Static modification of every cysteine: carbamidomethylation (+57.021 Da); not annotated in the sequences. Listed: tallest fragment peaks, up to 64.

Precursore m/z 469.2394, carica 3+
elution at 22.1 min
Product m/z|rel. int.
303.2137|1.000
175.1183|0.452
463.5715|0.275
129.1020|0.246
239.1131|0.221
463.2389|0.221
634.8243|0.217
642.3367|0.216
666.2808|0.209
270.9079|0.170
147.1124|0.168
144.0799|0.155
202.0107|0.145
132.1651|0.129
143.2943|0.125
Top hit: HTFLQHHSDKR, 0.99
Theoretical neutral mass: 1404.7011 Da
Precursor mass error: -3.3 ppm
Intensity explained: 66%
Bonds covered: 5 of 10
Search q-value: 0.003
From protein: Platelet-derived growth factor receptor beta (PDGFRB, P09619)
Protein positions: 698-708
Matched peaks:
175.1183,y1
239.1131,b2
303.2137,y2
463.2389,parent-18^3+
463.5715,parent-17^3+
634.8243,y10^2+
642.3367,y5

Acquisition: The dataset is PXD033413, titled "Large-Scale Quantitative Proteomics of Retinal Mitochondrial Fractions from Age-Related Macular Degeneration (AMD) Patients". Biological source: Homo sapiens. Conditions of this sample: material: retinal pigment epithelium, organelle-enriched fraction; clinical group: early AMD (Minnesota Grading System stage 2). The peptides come from proteins digested with trypsin. The measurements were made on Orbitrap Fusion Lumos.